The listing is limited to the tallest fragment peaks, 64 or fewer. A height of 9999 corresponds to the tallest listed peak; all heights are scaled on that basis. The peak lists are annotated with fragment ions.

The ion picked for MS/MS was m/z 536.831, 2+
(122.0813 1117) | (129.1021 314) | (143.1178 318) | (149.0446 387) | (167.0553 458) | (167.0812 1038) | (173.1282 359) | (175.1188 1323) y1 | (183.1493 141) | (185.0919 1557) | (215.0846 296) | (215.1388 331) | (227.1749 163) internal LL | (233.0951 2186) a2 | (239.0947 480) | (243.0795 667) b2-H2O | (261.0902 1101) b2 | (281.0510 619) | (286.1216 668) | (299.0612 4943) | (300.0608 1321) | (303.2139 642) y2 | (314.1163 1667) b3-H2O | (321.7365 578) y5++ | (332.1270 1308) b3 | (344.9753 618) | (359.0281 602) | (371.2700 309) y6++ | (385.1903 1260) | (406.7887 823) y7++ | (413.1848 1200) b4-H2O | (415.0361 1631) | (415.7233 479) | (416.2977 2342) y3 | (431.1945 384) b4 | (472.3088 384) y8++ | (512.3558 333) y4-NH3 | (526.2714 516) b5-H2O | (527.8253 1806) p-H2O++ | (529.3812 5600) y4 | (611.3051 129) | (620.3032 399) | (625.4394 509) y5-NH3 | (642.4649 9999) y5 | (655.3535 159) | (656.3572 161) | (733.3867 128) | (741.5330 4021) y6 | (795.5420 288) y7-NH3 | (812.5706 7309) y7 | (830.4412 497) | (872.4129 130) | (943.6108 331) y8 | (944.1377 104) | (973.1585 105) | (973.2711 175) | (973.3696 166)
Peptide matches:
1) EMAVLLLKR | 99%
PTMs: none; Chemical formula: C48H89N13O12S; Theoretical neutral mass: 1071.6474 Da; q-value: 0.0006; Protein match: Clathrin heavy chain (SS50377_14164, V6LQ88); Species: Spironucleus salmonicida; Precursor neutral mass: 1071.647 Da; Order taken from the database: none

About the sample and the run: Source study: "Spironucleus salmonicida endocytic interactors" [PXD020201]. Source species: Spironucleus salmonicida. Enzymatic digestion was performed using trypsin. Run on Orbitrap Fusion Lumos.